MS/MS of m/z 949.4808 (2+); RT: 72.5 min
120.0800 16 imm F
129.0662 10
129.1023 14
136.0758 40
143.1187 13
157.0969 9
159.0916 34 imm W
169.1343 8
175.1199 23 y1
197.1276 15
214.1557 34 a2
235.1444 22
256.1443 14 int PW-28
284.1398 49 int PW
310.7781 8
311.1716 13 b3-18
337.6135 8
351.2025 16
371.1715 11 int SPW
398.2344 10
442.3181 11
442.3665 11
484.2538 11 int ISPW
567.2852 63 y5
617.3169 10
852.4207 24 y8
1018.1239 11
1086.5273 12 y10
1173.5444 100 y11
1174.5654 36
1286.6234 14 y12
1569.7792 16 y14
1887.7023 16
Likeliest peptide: QISPWISSFGIDSASFR, good
Mods: none; Chemical formula: C87H128N22O26; Theoretical neutral mass: 1896.9370 Da; Precursor mass error: +5.3 ppm; Bonds covered: 7 of 16; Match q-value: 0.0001; Order not shown by the fragments: Q1-S3, P4-W5, S8-F9, G10-D12, S13-F16

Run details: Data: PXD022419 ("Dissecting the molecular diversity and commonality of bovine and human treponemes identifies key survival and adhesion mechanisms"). Sample details: material: cell pellet. The proteins were cleaved with trypsin. Instrument: Q Exactive.